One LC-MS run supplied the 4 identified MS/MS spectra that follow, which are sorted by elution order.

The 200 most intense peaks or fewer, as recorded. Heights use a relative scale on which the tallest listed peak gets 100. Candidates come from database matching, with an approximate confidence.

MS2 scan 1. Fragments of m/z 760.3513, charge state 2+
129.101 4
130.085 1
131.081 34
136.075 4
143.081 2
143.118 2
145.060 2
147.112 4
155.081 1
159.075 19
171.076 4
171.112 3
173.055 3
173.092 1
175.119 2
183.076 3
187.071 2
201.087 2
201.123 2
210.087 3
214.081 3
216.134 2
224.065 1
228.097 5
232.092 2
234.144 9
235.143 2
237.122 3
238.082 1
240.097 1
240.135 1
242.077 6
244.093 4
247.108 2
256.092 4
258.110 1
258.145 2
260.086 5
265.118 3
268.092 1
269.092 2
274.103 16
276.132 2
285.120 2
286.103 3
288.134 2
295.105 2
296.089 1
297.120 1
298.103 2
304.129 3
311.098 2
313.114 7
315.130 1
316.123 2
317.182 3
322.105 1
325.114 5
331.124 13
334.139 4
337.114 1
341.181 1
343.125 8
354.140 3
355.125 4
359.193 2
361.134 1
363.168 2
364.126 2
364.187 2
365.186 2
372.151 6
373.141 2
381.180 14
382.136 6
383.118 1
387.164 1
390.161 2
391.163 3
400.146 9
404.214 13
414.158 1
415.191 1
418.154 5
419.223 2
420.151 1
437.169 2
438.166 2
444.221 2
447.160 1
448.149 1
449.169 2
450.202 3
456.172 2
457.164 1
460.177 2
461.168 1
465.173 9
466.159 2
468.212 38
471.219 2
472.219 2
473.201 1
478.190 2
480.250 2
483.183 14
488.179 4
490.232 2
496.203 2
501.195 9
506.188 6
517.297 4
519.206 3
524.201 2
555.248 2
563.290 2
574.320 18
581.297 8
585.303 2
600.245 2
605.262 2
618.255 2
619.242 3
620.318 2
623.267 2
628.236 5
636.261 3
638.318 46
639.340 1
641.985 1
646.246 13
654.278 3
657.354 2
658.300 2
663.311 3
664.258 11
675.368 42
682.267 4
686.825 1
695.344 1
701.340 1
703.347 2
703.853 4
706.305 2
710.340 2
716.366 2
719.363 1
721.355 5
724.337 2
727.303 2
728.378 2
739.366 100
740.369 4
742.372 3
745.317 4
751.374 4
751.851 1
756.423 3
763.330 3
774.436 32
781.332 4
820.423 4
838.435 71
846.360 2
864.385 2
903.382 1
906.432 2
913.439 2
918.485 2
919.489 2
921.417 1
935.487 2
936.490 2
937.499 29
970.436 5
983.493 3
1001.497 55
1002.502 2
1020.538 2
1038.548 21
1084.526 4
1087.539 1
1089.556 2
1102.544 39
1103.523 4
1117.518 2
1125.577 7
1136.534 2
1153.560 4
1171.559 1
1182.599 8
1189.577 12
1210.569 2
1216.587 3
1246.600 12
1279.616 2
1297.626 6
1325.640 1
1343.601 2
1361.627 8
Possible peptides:
- SADGSTYVTGLSM[Oxidation]SK (confidence 99%)
Calculated monoisotopic mass: 1518.6872 Da; Share of listed intensity explained: 72%; Bond coverage: 13 of 14; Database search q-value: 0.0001
Peak identities:
129.101: y1-H2O
130.085: y1-NH3
131.081: a2
136.075: imm Y
143.118: GL-CO internal
145.060: GS internal
147.112: y1
159.075: b2
171.112: GL internal
173.055: DG internal
187.071: AD internal
201.123: VT internal
216.134: y2-H2O
234.144: y2
237.122: TY-CO internal
240.135: VTG-H2O internal
242.077: DGS-H2O internal
244.093: ADG internal
247.108: TY-H2O internal
256.092: b3-H2O
258.145: VTG internal
260.086: DGS internal
265.118: TY internal
274.103: b3
313.114: b4-H2O
317.182: y3-CH4SO
322.105: SM[Oxidation]S internal
331.124: b4
359.193: TGLS internal
361.134: DGST internal
363.168: y3-H2O
364.187: TYV internal
381.180: y3
390.161: a5
400.146: b5-H2O
404.214: y4-CH4SO
418.154: b5
450.202: y4-H2O
468.212: y4
501.195: b6-H2O
517.297: y5-CH4SO
519.206: b6
563.290: y5-H2O
574.320: y6-CH4SO
581.297: y5
638.318: y6
664.258: b7-H2O
675.368: y7-CH4SO
682.267: b7
721.355: y7-H2O
739.366: y7
740.369: y7 isotope
763.330: b8-H2O
774.436: y8-CH4SO
781.332: b8
820.423: y8-H2O
838.435: y8
937.499: y9-CH4SO
983.493: y9-H2O
1001.497: y9
1002.502: y9 isotope
1038.548: y10-CH4SO
1084.526: y10-H2O
1102.544: y10
1125.577: y11-CH4SO
1171.559: y11-H2O
1182.599: y12-CH4SO
1189.577: y11
1246.600: y12
1297.626: y13-CH4SO
1361.627: y13

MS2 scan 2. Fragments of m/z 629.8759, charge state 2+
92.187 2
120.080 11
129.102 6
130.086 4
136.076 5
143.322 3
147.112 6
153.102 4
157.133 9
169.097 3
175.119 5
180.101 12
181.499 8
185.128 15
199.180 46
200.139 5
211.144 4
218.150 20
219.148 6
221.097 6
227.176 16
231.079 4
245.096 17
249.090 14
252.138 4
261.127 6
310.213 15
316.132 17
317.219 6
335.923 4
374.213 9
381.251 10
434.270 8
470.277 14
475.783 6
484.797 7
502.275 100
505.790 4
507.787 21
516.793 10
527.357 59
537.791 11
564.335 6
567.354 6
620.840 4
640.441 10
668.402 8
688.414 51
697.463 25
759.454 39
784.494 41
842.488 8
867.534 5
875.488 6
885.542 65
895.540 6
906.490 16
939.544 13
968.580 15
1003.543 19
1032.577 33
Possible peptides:
- LLM[Oxidation]TSGLPLVAK (confidence 99%)
Calculated monoisotopic mass: 1257.7366 Da; Share of listed intensity explained: 53%; Bond coverage: 9 of 11; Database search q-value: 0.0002
Peak identities:
129.102: y1-H2O
130.086: y1-NH3
147.112: y1
199.180: a2
200.139: y2-H2O
211.144: LP internal
218.150: y2
221.097: M[Oxidation]T-CO internal
227.176: b2
231.079: M[Oxidation]T-H2O internal
249.090: M[Oxidation]T internal
261.127: LM[Oxidation] internal
310.213: b3-CH4SO
317.219: y3
374.213: b3
381.251: GLPL internal
434.270: y9-H2O^2
484.797: y10-CH4SO^2
507.787: y10-H2O^2
516.793: y10^2
527.357: y5
564.335: y11-H2O^2
640.441: y6
668.402: b7-CH4SO
697.463: y7
784.494: y8
867.534: y9-H2O
885.542: y9
968.580: y10-CH4SO
1032.577: y10

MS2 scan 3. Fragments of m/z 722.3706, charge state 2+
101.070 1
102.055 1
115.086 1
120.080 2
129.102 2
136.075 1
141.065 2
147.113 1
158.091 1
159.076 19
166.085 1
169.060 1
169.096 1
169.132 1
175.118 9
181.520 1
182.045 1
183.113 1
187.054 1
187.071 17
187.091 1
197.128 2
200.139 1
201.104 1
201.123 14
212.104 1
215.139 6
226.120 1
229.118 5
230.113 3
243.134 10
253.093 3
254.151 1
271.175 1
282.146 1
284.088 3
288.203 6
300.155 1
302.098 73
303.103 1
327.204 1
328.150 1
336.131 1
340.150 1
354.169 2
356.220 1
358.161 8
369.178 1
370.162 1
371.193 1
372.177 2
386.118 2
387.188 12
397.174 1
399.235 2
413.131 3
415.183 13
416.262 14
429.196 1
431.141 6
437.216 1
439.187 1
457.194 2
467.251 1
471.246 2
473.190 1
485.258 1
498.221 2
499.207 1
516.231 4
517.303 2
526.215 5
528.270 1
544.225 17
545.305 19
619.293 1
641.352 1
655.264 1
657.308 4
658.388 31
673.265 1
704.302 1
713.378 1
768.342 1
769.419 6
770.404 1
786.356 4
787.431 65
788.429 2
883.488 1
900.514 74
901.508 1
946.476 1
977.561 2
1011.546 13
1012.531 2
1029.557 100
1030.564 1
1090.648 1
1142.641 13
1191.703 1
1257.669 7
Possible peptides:
- DADIEIELEQLR (confidence 99%)
Calculated monoisotopic mass: 1442.7253 Da; Share of listed intensity explained: 89%; Bond coverage: 10 of 11; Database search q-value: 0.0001
Peak identities:
101.070: imm Q
102.055: imm E
158.091: y1-NH3
159.076: a2
169.060: b2-H2O
175.118: y1
187.071: b2
201.123: DI-CO internal
215.139: IE-CO internal
229.118: DI internal
243.134: IE internal
271.175: y2-NH3
284.088: b3-H2O
288.203: y2
300.155: ADI internal
302.098: b3
303.103: b3 isotope
340.150: DIE-H2O internal
356.220: IEI internal
358.161: DIE internal
371.193: LEQ internal
372.177: EIE internal
387.188: a4
397.174: b4-H2O
399.235: y3-NH3
415.183: b4
416.262: y3
429.196: ADIE internal
471.246: DIEI internal
485.258: IEIE internal
516.231: a5
526.215: b5-H2O
544.225: b5
545.305: y4
657.308: b6
658.388: y5
768.342: b7-H2O
769.419: y6-H2O
770.404: y6-NH3
786.356: b7
787.431: y6
788.429: y6 isotope
883.488: y7-NH3
900.514: y7
1011.546: y8-H2O
1012.531: y8-NH3
1029.557: y8
1030.564: y8 isotope
1142.641: y9
1257.669: y10

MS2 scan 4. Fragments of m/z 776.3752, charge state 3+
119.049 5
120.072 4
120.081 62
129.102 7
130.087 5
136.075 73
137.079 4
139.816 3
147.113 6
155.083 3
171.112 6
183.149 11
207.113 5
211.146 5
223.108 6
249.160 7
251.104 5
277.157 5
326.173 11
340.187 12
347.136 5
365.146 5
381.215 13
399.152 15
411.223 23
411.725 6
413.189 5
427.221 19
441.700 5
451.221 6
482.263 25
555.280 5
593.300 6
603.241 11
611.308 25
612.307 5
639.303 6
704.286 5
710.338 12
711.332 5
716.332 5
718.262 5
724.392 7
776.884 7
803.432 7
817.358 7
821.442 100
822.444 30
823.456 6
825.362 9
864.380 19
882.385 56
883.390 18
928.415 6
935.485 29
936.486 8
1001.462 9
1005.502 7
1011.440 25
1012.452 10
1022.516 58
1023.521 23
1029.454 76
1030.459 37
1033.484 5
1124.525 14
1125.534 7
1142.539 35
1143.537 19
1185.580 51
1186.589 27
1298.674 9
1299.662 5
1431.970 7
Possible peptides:
- TPLDPDADGFIYSNPIETSFK (confidence 98%)
Calculated monoisotopic mass: 2326.1005 Da; Share of listed intensity explained: 91%; Bond coverage: 15 of 20; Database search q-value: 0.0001
Peak identities:
120.081: imm F
129.102: y1-H2O
130.087: y1-NH3
136.075: imm Y
137.079: imm Y isotope
147.113: y1
171.112: a2
183.149: PL-CO internal
211.146: PL internal
223.108: YS-CO internal
251.104: YS internal
277.157: y2-NH3
326.173: PLD internal
340.187: PIE internal
347.136: YSN-H2O internal
365.146: YSN internal
381.215: y3
399.152: DPDA internal
411.223: y7^2
411.725: y7^2 isotope
427.221: b4
482.263: y4
593.300: y10^2
603.241: PDADGF internal
611.308: y5
612.307: y5 isotope
639.303: b6
710.338: b7
724.392: y6
803.432: y7-H2O
821.442: y7
822.444: y7 isotope
825.362: b8
864.380: b9-H2O
882.385: b9
883.390: b9 isotope
935.485: y8
936.486: y8 isotope
1001.462: a10
1005.502: y9-NH3
1011.440: b10-H2O
1012.452: b10-H2O isotope
1022.516: y9
1023.521: y9 isotope
1029.454: b10
1030.459: b10 isotope
1124.525: b11-H2O
1125.534: b11-H2O isotope
1142.539: b11
1143.537: b11 isotope
1185.580: y10
1186.589: y10 isotope
1298.674: y11

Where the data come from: The sample comes from Lathyrus oleraceus. The sample: material: chloroplast membrane fraction; extract: sucrose gradient membrane fraction, in-gel tryptic digest. The peptides result from digestion with trypsin. Spectra from Orbitrap Eclipse.